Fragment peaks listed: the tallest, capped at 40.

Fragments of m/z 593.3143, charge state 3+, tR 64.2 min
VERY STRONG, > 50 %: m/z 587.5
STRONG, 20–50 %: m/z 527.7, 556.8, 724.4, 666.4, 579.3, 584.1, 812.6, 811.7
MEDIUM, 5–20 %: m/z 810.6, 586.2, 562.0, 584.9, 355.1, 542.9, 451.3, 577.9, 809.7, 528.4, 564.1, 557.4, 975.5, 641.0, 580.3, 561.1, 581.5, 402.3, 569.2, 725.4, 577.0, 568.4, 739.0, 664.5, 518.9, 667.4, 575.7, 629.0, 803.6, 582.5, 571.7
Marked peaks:
* 451.3 = y1+ +K[TMTpro]
* 579.3 = y3+ +GA
* 666.4 = y4+ +S
* 803.6 = y5+ +H
* 402.3 = y5++
* 527.7 = y8++ +PPG
* 724.4 = b3+ +[TMTpro]-C[Carbamidomethyl]VC[Carbamidomethyl]
* 975.5 = b6+ +PPG
* 556.8 = b7++ +H
* 629.0 = b9++ +SG
* 664.5 = b10++ +A
* 587.5 = parent-H2O+++
* 580.3 = y3+ isotope
* 667.4 = y4+ isotope
* 725.4 = b3+ isotope
Match: [TMTpro]-C[Carbamidomethyl]VC[Carbamidomethyl]PPGHSGAK[TMTpro]
Match confidence: firm
Modifications: a TMTpro tag on the N-terminus, carbamidomethylation on C1, carbamidomethylation on C3 and a TMTpro tag on K11; Elemental formula: C63[13C]14H126N18[15N]4O21S2; Error: -2.8 ppm; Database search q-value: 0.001; Protein: Protein jagged-1 (JAG1, P78504); Protein positions: 844-854; Taxon: Homo sapiens; Observed mass: 1776.921 Da; Residues whose order the peaks leave open: C1-C3, P4-G6

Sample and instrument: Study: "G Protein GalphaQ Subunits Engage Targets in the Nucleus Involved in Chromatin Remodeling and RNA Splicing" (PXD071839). Derived from Homo sapiens. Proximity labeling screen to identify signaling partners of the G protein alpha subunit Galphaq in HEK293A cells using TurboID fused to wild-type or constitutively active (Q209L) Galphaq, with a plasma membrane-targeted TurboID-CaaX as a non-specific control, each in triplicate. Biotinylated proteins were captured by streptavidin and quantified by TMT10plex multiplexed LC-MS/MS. The sample: strain: HEK293A; material: cells; extract: streptavidin pulldown of biotinylated proteins; multiplexed conditions: Galphaq(Q209L)-TurboID, Galphaq(wild type)-TurboID, TurboID-CaaX control. Protease: trypsin. For these measurements the instrument was Orbitrap Fusion and fragmentation was done by CID. Low-resolution MS/MS; allow 0.5 m/z on fragment masses.